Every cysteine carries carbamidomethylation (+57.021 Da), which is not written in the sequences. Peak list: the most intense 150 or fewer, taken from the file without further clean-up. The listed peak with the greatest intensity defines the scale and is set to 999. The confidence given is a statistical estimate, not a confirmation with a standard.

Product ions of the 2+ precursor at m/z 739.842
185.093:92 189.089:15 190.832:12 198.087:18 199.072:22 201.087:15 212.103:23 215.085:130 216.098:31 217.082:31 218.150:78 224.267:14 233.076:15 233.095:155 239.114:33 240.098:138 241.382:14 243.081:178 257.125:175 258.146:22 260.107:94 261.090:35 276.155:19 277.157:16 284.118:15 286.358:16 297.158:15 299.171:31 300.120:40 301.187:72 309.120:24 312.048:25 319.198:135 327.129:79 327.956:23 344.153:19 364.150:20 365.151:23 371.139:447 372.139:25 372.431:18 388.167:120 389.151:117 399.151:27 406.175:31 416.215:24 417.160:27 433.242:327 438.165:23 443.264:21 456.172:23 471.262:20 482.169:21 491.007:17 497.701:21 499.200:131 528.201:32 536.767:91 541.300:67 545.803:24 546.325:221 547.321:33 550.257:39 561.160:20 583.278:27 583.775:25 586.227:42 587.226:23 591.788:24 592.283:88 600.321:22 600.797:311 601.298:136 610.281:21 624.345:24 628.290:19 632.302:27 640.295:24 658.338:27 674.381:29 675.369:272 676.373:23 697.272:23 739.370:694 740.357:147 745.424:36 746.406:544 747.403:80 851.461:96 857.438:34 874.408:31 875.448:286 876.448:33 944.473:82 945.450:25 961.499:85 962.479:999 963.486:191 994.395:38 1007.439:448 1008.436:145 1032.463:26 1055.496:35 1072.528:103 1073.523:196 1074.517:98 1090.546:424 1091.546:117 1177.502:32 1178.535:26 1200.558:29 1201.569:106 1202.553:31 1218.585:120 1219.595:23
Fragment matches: 189.089: internal-SE-CO | 198.087: internal-QS-H2O | 199.072: internal-SE-H2O | 201.087: internal-EA | 216.098: internal-QS | 217.082: internal-SE | 218.150: y2 | 233.095: a2 | 243.081: b2-H2O | 257.125: internal-QQ | 260.107: internal-MQ | 261.090: b2 | 301.187: y3-H2O | 319.198: y3 | 371.139: b3-H2O | 372.139: b3-H2O iso1 | 388.167: internal-MQQ | 389.151: b3 | 416.215: y4-NH3 | 417.160: internal-SEAQ[Deamidated] | 433.242: y4 | 499.200: b4-H2O | 536.767: y10-H2O++ | 546.325: y5 | 586.227: b5-H2O | 587.226: b5-H2O iso1 | 600.797: y11-H2O++ | 601.298: y11-H2O++ iso1 | 658.338: y6-NH3 | 675.369: y6 | 676.373: y6 iso1 | 746.406: y7 | 747.403: y7 iso1 | 857.438: y8-H2O | 875.448: y8 | 876.448: y8 iso1 | 944.473: y9-H2O | 945.450: y9-NH3 | 962.479: y9 | 963.486: y9 iso1 | 1072.528: y10-H2O | 1073.523: y10-NH3 | 1074.517: y10-NH3 iso1 | 1090.546: y10 | 1091.546: y10 iso1 | 1201.569: y11-NH3
Assignment: EMQQSEAQ[Deamidated]INTAK - almost certain, 99%
Mods: deamidation on Q8
Chemical formula: C59H99N17O25S

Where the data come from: This one is from Homo sapiens. Recorded for this sample: run type: fraction series; material: cell lysate tryptic digest; method: 2D SCX-RP UHPLC-MS/MS, short gradients; fraction: SCX 5 mM salt step. The proteins had been digested by trypsin. These are HCD spectra.